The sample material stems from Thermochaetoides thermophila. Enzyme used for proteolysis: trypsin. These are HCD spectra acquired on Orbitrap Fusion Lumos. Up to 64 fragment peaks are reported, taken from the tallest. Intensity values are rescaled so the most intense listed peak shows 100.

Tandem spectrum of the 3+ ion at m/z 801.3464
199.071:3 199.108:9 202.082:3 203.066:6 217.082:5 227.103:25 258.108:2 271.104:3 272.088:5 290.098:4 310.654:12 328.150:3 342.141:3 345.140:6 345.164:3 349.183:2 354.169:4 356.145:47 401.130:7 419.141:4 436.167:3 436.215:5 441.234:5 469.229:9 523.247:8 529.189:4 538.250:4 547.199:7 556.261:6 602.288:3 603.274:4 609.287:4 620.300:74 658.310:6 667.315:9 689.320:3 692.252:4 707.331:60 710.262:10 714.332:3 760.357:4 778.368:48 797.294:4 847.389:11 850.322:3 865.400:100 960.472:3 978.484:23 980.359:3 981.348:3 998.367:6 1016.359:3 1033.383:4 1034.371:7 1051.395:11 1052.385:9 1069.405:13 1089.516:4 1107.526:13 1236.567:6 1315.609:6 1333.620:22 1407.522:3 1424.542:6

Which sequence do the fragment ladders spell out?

Precursor m/z = 801.3464, charge = 3+, neutral mass = 2401.017 Da.

Series: y; read from: C-terminus; start: water plus a proton (19.018):
y(n) 349.183: +330.165 = an unassigned stretch
y(n) 436.215: +87.032 = S
y(n) 523.247: +87.032 = S
y(n) 620.300: +97.053 = P
y(n) 707.331: +87.031 = S
y(n) 778.368: +71.037 = A
y(n) 865.400: +87.032 = S
y(n) 978.484: +113.084 = L/I
y(n) 1107.526: +129.042 = E
y(n) 1236.567: +129.041 = E
y(n) 1333.620: +97.053 = P
MH+ - last y ion: 1068.40 = an unassigned stretch

We read the b series from the N-terminus, starting from a proton (1.007):
b2 203.066: +202.059 = possibly A + M, or D + S
b3 290.098: +87.032 = S
b4 419.141: +129.043 = E
b5 547.199: +128.058 = Q
b6 710.262: +163.063 = Y
b7 797.294: +87.032 = S
b9 998.367: +201.073 = possibly N + S
b10 1069.405: +71.038 = A
b(n) 1424.542: +355.137 = an unassigned stretch

Putting the steps together: (202.059 Da)SEQYS(201.073 Da)APEELSASPSS(330.165 Da). This is not a full sequence. Leu and Ile weigh the same, so both are written L.

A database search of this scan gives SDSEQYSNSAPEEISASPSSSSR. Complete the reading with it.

202.059: SD, 202.059 by calculation
201.073: NS, 201.075 by calculation
330.165: SSR, 330.165 by calculation
Its calculated mass is 2401.015 Da, and the precursor gives 2401.017.

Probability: 99%
Ions assigned:
349.183,y3
436.215,y4
523.247,y5
620.300,y6
310.654,y6++
707.331,y7
354.169,y7++
778.368,y8
865.400,y9
978.484,y10
1107.526,y11
1236.567,y12
1333.620,y13
667.315,y13++
203.066,b2
290.098,b3
419.141,b4
547.199,b5
710.262,b6
797.294,b7
998.367,b9
1069.405,b10
1424.542,b13
602.288,y6-H2O
603.274,y6-NH3
689.320,y7-H2O
345.164,y7-H2O++
760.357,y8-H2O
847.389,y9-H2O
960.472,y10-H2O
1089.516,y11-H2O
1315.609,y13-H2O
658.310,y13-H2O++
272.088,b3-H2O
401.130,b4-H2O
529.189,b5-H2O
692.252,b6-H2O
980.359,b9-H2O
981.348,b9-NH3
1051.395,b10-H2O
1052.385,b10-NH3
1407.522,b13-NH3
199.071,int. SE-H2O
199.108,int. PE-CO
202.082,int. SN
217.082,int. SE
227.103,int. PE
258.108,int. EQ
345.140,int. SEQ
356.145,int. PEE
469.229,int. PEEI
556.261,int. PEEIS